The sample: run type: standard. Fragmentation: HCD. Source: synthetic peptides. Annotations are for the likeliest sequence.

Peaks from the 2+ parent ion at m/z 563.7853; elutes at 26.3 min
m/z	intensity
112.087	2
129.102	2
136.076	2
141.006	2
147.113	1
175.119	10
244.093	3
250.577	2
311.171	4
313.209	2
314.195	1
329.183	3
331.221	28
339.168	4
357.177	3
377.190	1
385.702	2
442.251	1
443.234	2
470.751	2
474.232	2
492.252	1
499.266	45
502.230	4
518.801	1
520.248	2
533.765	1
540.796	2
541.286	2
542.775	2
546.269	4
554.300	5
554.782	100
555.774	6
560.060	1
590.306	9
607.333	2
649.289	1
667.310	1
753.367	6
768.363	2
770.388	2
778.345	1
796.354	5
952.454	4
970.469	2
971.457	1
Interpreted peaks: 112.09 = imm. R-NH3 | 136.08 = imm. Y | 175.12 = y1 | 244.09 = b3 | 313.21 = y2-H2O | 314.20 = y2-NH3 | 329.18 = a4 | 331.22 = y2 | 339.17 = b4-H2O | 357.18 = b4 | 377.19 = y5-NH3(2+) | 385.70 = y5(2+) | 442.25 = y3-H2O | 443.23 = y3-NH3 | 470.75 = y7(2+) | 499.27 = y8(2+) | 502.23 = b5-H2O | 554.78 = precursor-H2O(2+) | 590.31 = y4-NH3 | 607.33 = y4 | 667.31 = b6 | 753.37 = y5-NH3 | 768.36 = a7 | 778.35 = b7-H2O | 796.35 = b7 | 952.45 = b8
Proposed peptide: EGGLYFERR, 99%
PTMs: none
Elemental formula: C50H75N15O15
Monoisotopic mass: 1125.5567 Da
Bonds covered: 8 of 8
Precursor neutral mass: 1125.556 Da